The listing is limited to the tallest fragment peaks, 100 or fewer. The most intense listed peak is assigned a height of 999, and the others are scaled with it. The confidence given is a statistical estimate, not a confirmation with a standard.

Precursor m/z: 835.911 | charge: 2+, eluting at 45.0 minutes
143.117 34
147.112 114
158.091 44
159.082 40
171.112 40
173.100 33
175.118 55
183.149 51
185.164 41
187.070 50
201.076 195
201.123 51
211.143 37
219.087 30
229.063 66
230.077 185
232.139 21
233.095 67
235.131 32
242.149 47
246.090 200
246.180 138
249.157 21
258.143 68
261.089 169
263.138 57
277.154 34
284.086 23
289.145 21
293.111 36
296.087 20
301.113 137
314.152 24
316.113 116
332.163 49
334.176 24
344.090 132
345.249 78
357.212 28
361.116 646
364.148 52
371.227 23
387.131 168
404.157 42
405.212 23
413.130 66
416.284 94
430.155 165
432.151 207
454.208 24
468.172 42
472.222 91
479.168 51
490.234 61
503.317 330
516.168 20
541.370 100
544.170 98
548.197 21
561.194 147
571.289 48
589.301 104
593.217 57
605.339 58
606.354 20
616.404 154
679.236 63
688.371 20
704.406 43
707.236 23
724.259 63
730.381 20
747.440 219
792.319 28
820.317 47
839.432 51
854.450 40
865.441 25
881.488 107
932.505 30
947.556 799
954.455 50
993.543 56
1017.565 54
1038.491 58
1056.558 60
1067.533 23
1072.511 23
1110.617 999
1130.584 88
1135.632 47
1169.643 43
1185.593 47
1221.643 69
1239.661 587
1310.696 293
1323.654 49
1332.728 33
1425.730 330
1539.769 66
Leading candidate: MNDAEYLSMISAVVK
How sure: 99%
Mods: none
Monoisotopic mass: 1669.8055 Da
Share of listed intensity explained: 70%
Cleavages seen: 13 of 14
Precursor neutral mass: 1669.807 Da
Assignments:
- internal AV-28, 143.117
- y1, 147.112
- internal AV, 171.112
- internal DA, 187.070
- internal LS, 201.123
- b2-17, 229.063
- internal ND, 230.077
- b2, 246.090
- y2, 246.180
- internal YL-28, 249.157
- internal SAV, 258.143
- internal YL, 277.154
- internal EY, 293.111
- internal NDA, 301.113
- internal LSM-18, 314.152
- internal DAE, 316.113
- internal LSM, 332.163
- b3-17, 344.090
- y3, 345.249
- internal SAVV, 357.212
- b3, 361.116
- internal AEY, 364.148
- internal ISAV, 371.227
- a4, 404.157
- y4, 416.284
- internal NDAE, 430.155
- b4, 432.151
- y5, 503.317
- b5-17, 544.170
- b5, 561.194
- y6, 616.404
- b6-17, 707.236
- b6, 724.259
- y7, 747.440
- b7-17, 820.317
- y9, 947.556
- y10, 1110.617
- y11-18, 1221.643
- y11, 1239.661
- y12, 1310.696
- y13, 1425.730
- y14, 1539.769

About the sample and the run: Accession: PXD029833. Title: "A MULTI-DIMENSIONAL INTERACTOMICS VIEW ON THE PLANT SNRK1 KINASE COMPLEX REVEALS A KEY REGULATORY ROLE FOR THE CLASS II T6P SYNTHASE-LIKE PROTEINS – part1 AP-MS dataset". Sampled organism(s): Arabidopsis thaliana. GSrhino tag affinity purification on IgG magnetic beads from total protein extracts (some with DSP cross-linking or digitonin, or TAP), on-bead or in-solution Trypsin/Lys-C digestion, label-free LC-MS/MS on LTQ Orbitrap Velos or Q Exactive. Proteins were proteolysed with trypsin.